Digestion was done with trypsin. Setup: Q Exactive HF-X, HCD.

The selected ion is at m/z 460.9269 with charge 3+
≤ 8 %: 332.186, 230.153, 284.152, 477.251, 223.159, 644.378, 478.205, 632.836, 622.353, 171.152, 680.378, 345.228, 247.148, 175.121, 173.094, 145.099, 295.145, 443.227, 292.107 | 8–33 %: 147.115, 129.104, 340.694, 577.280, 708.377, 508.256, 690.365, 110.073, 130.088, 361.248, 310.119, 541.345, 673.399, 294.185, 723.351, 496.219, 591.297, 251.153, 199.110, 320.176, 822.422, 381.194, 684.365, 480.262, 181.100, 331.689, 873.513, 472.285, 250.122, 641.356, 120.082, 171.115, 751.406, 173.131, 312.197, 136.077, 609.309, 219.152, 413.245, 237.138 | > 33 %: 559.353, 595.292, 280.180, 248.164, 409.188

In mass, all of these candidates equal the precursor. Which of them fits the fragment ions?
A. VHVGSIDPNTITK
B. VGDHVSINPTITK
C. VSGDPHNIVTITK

B, which is VGDHVSINPTITK. Per candidate, the matched b and y ions number 8 for A, 13 for B and 4 for C.

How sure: 99%
Peak identities:
110.07	immonium H
129.10	a2
130.09	y1-NH3
147.12	y1
171.12	internal PT-CO
181.10	internal PT-H2O
199.11	internal PT
230.15	y2-H2O
237.14	internal HV
248.16	y2
280.18	y5²⁺
294.19	internal PTI-H2O
310.12	internal GDH
312.20	internal PTI
361.25	y3
381.19	a4
409.19	b4
413.25	internal PTIT
480.26	a5
508.26	b5
541.35	y5-H2O
559.35	y5
577.28	b6-H2O
595.29	b6
632.84	y12-NH3²⁺
641.36	y12²⁺
673.40	y6
680.38	a7
690.37	b7-H2O
708.38	b7
822.42	b8
873.51	y8